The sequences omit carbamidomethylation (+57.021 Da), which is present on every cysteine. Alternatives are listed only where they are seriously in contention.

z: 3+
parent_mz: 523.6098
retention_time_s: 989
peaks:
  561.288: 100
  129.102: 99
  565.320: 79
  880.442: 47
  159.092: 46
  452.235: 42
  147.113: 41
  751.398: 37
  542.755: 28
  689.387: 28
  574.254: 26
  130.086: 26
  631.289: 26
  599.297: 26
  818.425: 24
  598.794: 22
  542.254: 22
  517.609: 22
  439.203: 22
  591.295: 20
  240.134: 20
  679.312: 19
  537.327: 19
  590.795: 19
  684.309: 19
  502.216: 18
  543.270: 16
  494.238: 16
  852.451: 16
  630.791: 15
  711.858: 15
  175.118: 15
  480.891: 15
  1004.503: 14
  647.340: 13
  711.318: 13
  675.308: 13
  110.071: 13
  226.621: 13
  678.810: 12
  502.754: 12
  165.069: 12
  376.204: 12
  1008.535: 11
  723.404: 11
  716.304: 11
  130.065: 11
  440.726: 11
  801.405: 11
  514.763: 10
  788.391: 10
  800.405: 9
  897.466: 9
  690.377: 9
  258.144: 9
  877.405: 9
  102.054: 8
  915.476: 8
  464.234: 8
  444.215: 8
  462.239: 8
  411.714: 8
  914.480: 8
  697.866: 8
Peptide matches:
#1 RHSALWEKPSTEK | 99%
PTMs: none
Theoretical neutral mass: 1567.8107 Da
Precursor error: -2.0 ppm
Bonds covered: 8 of 12
Residues whose order the peaks leave open: R1-A4, S10-T11
Matched peaks:
102.054,imm E
110.071,imm H
129.102,y1-H2O
130.086,y1-NH3
147.113,y1
159.092,imm W
226.621,b4 2+
258.144,y2-H2O
376.204,b6 2+
440.726,b7 2+
452.235,b4
464.234,y4
494.238,y8-NH3 2+
502.754,y8 2+
517.609,parent-H2O 3+
537.327,a5
561.288,y5
565.320,b5
647.340,b11 2+
689.387,y6
711.858,b12 2+
723.404,a6
751.398,b6
801.405,y7-NH3
818.425,y7
852.451,a7
880.442,b7
1004.503,y8
1008.535,b8

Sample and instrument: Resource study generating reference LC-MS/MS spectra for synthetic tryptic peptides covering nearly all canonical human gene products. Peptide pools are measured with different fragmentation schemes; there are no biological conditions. Dissociation method: HCD. No biological sample was used; the peptides were synthesised.